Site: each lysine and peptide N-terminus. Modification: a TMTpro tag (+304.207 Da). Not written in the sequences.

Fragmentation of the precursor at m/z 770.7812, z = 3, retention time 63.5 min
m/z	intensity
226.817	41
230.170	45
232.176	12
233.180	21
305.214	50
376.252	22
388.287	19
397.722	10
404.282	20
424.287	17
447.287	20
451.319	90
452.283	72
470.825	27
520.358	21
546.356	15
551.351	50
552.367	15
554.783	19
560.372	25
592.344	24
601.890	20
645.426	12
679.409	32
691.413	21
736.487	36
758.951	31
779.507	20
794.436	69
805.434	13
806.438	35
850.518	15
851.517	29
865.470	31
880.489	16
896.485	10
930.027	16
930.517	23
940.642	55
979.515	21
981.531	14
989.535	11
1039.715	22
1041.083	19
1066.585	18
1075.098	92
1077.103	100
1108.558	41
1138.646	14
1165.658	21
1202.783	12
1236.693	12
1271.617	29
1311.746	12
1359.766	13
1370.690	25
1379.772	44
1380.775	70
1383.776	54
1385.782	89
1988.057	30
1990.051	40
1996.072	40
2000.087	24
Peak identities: y1 451.319; b1 452.283; b4 794.436; y3 940.642; intact tag 305.214; b2 551.351; b7 1108.558; b3 679.409; y8^2 758.951; b5 865.470; b8 1271.617; y3^2 470.825; b9 1370.690; b11^2 930.517; y4 1039.715; b6 979.515; y4^2 520.358; y5^2 601.890; a1 424.287; y10^2 880.489; y11^2 930.027; y5 1202.783
Interpretation: FVQDANEYVGKK
Estimated probability: 99%
Formula: C87[13C]21H171N19[15N]6O29
Monoisotopic mass: 2309.3201 Da
Precursor mass error: +0.7 ppm
Intensity explained: 39%
Species: Bdellovibrio bacteriovorus
Order taken from the database: G10-K11

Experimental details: Sample from Bdellovibrio bacteriovorus HD100. Conditions of this sample: strain: HD100 and K-12 MG1655; material: cell pellet; genotype: wild type; medium: Ca/HEPES buffer. Cleaved with trypsin. Instrument for these spectra: Orbitrap Fusion Lumos.